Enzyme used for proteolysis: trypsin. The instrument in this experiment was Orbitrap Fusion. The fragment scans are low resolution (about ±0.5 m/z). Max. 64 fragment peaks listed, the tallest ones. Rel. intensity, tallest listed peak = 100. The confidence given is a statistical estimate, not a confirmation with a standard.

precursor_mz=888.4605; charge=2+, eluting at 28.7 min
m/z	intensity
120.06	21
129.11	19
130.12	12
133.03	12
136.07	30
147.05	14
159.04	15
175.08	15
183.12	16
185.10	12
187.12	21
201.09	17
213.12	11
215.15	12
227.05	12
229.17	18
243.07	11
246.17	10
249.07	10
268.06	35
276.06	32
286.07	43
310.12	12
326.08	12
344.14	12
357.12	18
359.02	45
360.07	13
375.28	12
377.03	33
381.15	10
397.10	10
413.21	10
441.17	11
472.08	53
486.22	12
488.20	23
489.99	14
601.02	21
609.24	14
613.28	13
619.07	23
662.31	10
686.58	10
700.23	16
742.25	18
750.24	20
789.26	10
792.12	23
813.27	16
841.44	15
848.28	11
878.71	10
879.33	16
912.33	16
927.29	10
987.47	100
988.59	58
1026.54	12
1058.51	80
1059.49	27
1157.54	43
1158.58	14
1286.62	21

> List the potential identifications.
{"DC(cam)TIEVAPTSTILEVK": "secure"}

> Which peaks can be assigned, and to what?
129.11: y_1-H2O, 147.05: y_1, 246.17: y_2, 276.06: b_2, 357.12: y_3-H2O, 359.02: b_3-H2O, 360.07: b_3-H2O iso1, 375.28: y_3, 377.03: b_3, 472.08: b_4-H2O, 488.20: y_4, 489.99: b_4, 619.07: b_5, 700.23: b_6-H2O, 789.26: b_7, 879.33: precursor-H2O++, 987.47: y_9, 988.59: y_9 iso1, 1058.51: y_10, 1059.49: y_10 iso1, 1157.54: y_11, 1158.58: y_11 iso1, 1286.62: y_12

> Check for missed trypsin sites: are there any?
No missed cleavages.

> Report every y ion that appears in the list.
y1, y2, y3, y4, y9, y10, y11 and y12.